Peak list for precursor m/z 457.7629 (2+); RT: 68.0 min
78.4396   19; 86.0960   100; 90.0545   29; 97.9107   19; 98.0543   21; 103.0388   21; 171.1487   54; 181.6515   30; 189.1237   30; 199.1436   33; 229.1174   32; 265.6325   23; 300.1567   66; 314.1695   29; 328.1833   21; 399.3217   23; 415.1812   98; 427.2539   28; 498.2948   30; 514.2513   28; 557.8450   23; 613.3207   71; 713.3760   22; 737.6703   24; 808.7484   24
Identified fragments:
y1 90.05
y2 189.12
b2 199.14
b3 314.17
b4 427.25
b5 498.29
b6 613.32
a2 171.15
int. DL 229.12
int. DLA 300.16
int. VDL 328.18
int. DLAD 415.18
immonium L/I 86.10
Proposed peptide: VVDLADIVA, very strong
Modifications: none
Molecular formula: C41H71N9O14
Monoisotopic mass: 913.5120 Da
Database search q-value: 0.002
Observed mass: 913.511 Da
Specificity: one end was not made by the enzyme
Residues whose order the peaks leave open: none

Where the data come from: The sample is from Arabidopsis thaliana. Recorded for this sample: material: seedlings; time: 1 week old; genotype: gyf-1 complemented with pGYF1-GYF1-GFP; treatment: GFP-Trap pull-down; extract: GFP-Trap immunoprecipitate, on-bead digest. The peptides result from digestion with trypsin. Spectra were recorded on Orbitrap Eclipse using HCD fragmentation.